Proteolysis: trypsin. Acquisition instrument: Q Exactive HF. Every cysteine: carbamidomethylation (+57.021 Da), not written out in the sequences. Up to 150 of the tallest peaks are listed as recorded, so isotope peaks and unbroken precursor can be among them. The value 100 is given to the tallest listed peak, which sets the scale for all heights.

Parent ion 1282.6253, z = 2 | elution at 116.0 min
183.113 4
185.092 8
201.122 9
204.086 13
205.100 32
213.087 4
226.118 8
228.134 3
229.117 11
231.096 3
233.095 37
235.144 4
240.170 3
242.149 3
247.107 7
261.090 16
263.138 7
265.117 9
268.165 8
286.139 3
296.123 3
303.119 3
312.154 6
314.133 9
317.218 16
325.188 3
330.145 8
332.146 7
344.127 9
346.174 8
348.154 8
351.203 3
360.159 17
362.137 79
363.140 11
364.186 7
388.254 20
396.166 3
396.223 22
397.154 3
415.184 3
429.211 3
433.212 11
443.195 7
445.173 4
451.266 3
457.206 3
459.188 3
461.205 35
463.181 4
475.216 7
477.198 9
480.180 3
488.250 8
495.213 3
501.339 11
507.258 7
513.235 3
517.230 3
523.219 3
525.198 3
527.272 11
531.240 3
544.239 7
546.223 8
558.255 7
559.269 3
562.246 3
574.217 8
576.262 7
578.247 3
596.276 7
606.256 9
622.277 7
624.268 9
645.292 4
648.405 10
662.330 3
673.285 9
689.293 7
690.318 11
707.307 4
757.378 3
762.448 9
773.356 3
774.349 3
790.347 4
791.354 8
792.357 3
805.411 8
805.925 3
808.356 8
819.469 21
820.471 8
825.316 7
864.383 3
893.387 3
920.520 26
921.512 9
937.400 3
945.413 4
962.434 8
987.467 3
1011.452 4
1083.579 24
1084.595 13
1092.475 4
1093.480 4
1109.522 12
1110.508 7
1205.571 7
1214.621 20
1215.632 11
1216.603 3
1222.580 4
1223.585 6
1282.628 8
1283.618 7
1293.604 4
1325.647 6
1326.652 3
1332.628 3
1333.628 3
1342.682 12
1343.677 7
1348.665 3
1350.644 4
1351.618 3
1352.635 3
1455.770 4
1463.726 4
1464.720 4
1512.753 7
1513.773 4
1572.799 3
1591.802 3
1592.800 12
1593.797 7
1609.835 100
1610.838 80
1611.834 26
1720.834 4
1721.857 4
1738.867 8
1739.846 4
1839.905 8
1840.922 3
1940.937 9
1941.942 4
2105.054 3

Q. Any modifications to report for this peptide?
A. No, there is none to report.

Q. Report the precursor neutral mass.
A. With 1.00728 as the proton mass, (m/z − 1.00728) × 2 = 2563.236 Da.

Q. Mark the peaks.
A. y15 = 1609.835; y15 M+1 = 1610.838; b3 = 362.137; b2 = 233.095; b4 = 461.205; a2 = 205.100; y15 M+2 = 1611.834; y9 = 920.520; y10 = 1083.579; int(PGLQ) = 396.223; y8 = 819.469; y11 = 1214.621; y4 = 388.254; int(MEV) = 360.159; int(ME) = 261.090; y3 = 317.218; y15-NH3 = 1592.800; y12 = 1342.682; a4 = 433.212; y11 M+1 = 1215.632; int(EV) = 229.117; b3 M+1 = 363.140; y5 = 501.339; y6 = 648.405; b5-H2O = 606.256; int(TTE-H2O) = 314.133; b3-H2O = 344.127; y7 = 762.448; int(EV-CO) = 201.122; int(YT) = 265.117; b5 = 624.268; int(VYT-H2O) = 346.174; prec++ = 1282.628; y16 = 1738.867; int(PGL) = 268.165; b7-H2O = 808.356; y8 M+1 = 820.471; int(VY) = 263.138; y15-NH3 M+1 = 1593.797; b4-H2O = 443.195; int(TTE) = 332.146; int(VYT) = 364.186; a5 = 596.276; y12 M+1 = 1343.677; int(YT-H2O) = 247.107; y12-NH3 = 1325.647; y22-NH3++ = 1223.585; b6-H2O = 707.307; int(TE-H2O) = 213.087; y13 = 1455.770; int(VY-CO) = 235.144; int(LQ) = 242.149; b8-H2O = 937.400; y12-NH3 M+1 = 1326.652; int(MEVY) = 523.219; int(TE) = 231.096

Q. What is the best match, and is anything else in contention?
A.
1. TMEVYTTEPGLQMYTGNFLAGIK (confidence 99%)

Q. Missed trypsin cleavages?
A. None.

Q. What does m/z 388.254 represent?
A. The ion observed at m/z 388.254 is y4. It represents the last 4 residues (AGIK), charge 1+.

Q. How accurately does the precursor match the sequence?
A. Referenced to the computed m/z of 1282.6242, the error is +0.9 ppm.

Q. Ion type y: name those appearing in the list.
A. y3, y4, y5, y6, y7, y8, y9, y10, y11, y12, y13, y15 and y16.